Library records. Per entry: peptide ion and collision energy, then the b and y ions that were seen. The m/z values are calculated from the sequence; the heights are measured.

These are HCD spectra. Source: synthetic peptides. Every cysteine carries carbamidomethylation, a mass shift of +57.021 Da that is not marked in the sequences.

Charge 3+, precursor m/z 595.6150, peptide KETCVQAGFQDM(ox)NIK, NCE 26
    147.1128|1600 y1
    258.1448|200 b2
    260.1152|300 b4++
    260.1969|300 y2
    309.6494|1400 b5++
    359.1925|200 b3
    373.6787|4899 b6++
    374.2398|800 y3
    382.6840|2300 y6++
    409.1973|2500 b7++
    437.7080|2099 b8++
    456.2182|2600 y7++
    484.7289|1200 y8++
    511.2422|500 b9++
    519.2231|3701 b4
    520.2475|1700 y9++
    521.2752|1500 y4
    575.2715|1100 b10++
    584.2768|700 y10++
    618.2916|6201 b5
    636.3021|7900 y5
    746.3502|5200 b6
    764.3607|9999 y6
    817.3873|2700 b7
    819.8661|200 b14++
    874.4088|7402 b8
    911.4291|3798 y7
    968.4506|6498 y8
    1021.4772|1700 b9
    1039.4877|5400 y9
    1167.5463|200 y10

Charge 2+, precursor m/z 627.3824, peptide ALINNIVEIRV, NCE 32
    118.0863|300 y1
    185.1284|2400 b2
    274.1874|900 y2
    298.2125|400 b3
    387.2714|1700 y3
    516.3140|2400 y4
    526.2984|600 b5
    615.3824|5800 y5
    728.4665|2099 y6
    842.5094|3100 y7
    956.5524|9999 y8
    1069.6365|3701 y9

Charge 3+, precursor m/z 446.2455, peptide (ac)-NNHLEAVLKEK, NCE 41
    147.1128|2500 y1
    259.1708|400 y4++
    271.1037|200 b2
    276.1554|6201 y2
    308.7050|200 y5++
    404.2504|5698 y3
    408.1626|9999 b3
    517.3344|5698 y4
    521.2466|5200 b4
    533.8164|100 y9++
    616.4028|1200 y5
    650.2892|6699 b5
    687.4399|1000 y6
    721.3264|2700 b6
    816.4825|400 y7
    820.3948|200 b7
    929.5666|200 y8

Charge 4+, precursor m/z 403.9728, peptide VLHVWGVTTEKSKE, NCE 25
    148.0604|700 y1
    213.1598|200 b2
    276.1554|200 y2
    318.1868|500 b5++
    350.2187|1999 b3
    361.1900|500 y6++
    363.1874|400 y3
    411.7138|2099 y7++
    449.2871|400 b4
    461.2480|400 y8++
    467.5771|3200 y12+++
    489.7588|2700 y9++
    491.2824|800 y4
    505.2718|9999 y13+++
    582.7984|1600 y10++
    620.3250|600 y5
    632.3326|1999 y11++
    692.3879|900 b6
    700.8621|100 y12++
    721.3727|800 y6
    822.4203|1000 y7
    978.5102|400 y9

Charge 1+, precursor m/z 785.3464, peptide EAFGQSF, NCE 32
    166.0863|6742 y1
    201.0870|9999 b2
    253.1183|6967 y2
    348.1554|4606 b3
    381.1768|1236 y3
    405.1768|2135 b4
    438.1983|1124 y4
    533.2354|2247 b5
    585.2667|2023 y5

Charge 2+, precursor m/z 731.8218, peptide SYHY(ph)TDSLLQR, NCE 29
    175.1190|700 y1
    303.1775|300 y2
    388.1616|1700 b3
    416.2616|500 y3
    529.3456|200 y4
    606.7740|9999 y9++
    616.3777|1500 y5
    631.1912|900 b4
    688.3057|900 y10++
    832.4523|1899 y7
    847.2658|500 b6
    934.2979|200 b7
    1075.4819|3501 y8
    1160.4659|300 b9
    1212.5409|600 y9

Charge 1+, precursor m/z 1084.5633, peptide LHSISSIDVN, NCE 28
    251.1503|2199 b2
    338.1823|4199 b3
    625.3304|2800 b6
    738.4145|4499 b7
    853.4414|9999 b8
    952.5098|8700 b9
    971.4792|2099 y9

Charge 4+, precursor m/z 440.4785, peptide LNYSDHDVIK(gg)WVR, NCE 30
    175.1190|2800 y1
    228.1343|1999 b2
    230.6370|200 y3++
    274.1874|3100 y2
    351.7059|700 y4++
    408.2480|500 y5++
    423.1748|200 b7++
    460.2667|9999 y3
    495.9089|100 b11+++
    511.2599|200 y11+++
    583.8251|1000 y8++
    641.3386|400 y9++
    684.8546|2199 y10++
    702.4045|2900 y4
    743.3597|300 b11++
    766.3862|1300 y11++
    815.4886|900 y5
    845.3424|200 b7
    914.5571|400 y6
    944.4108|800 b8
    1029.5840|600 y7
    1057.4949|100 b9

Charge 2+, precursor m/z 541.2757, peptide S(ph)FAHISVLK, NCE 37
    147.1128|9999 y1
    260.1969|4099 y2
    315.0740|800 b2
    348.7238|1800 y6++
    359.2653|500 y3
    384.2423|1000 y7++
    446.2973|3401 y4
    523.1701|800 b4
    559.3813|2400 y5
    767.4774|800 y7

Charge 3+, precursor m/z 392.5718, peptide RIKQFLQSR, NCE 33
    175.1190|3300 y1
    252.1505|200 y4++
    262.1510|2900 y2
    263.6766|1100 b4++
    270.1924|2900 b2
    337.2108|700 b5++
    390.2096|9999 y3
    398.2874|4599 b3
    503.2936|7201 y4
    510.3035|100 y8++
    526.3460|1899 b4
    650.3621|4699 y5
    673.4144|800 b5
    778.4206|500 y6

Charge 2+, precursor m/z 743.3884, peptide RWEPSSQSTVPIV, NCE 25
    231.1703|300 y2
    328.2231|9999 y3
    427.2915|300 y4
    436.2065|200 b7++
    472.2303|700 b3
    479.7225|100 b8++
    530.2463|200 b9++
    579.7805|400 b10++
    628.3069|700 b11++
    656.3151|800 b5
    871.4057|200 b7
    958.4377|100 b8
    1014.5466|100 y10
    1059.4854|600 b9
    1158.5538|8500 b10

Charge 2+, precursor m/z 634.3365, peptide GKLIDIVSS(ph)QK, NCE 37
    147.1128|1899 y1
    186.1237|9999 b2
    275.1714|900 y2
    299.2078|5800 b3
    412.2918|1400 b4
    527.3188|1500 b5
    628.2702|600 y5
    640.4028|600 b6
    739.4713|500 b7
    856.3812|1100 y7
    969.4653|800 y8
    1082.5493|500 y9

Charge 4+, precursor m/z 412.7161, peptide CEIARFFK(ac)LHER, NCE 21
    175.1190|100 y1
    221.1139|300 y3++
    290.0805|800 b2
    304.1616|400 y2
    392.2209|1100 y8+++
    415.8999|6201 y9+++
    441.2205|900 y3
    453.5946|9999 y10+++
    496.6088|3899 y11+++
    509.7771|200 y7++
    547.7762|200 b8++
    554.3045|300 y4
    623.3462|900 y9++

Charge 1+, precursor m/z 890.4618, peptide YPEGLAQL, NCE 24
    260.1605|600 y2
    261.1234|600 b2
    331.1976|400 y3
    390.1660|700 b3
    447.1874|500 b4
    501.3031|1300 y5
    560.2715|5600 b5
    630.3457|800 y6
    631.3086|9999 b6
    727.3985|2099 y7
    759.3672|9501 b7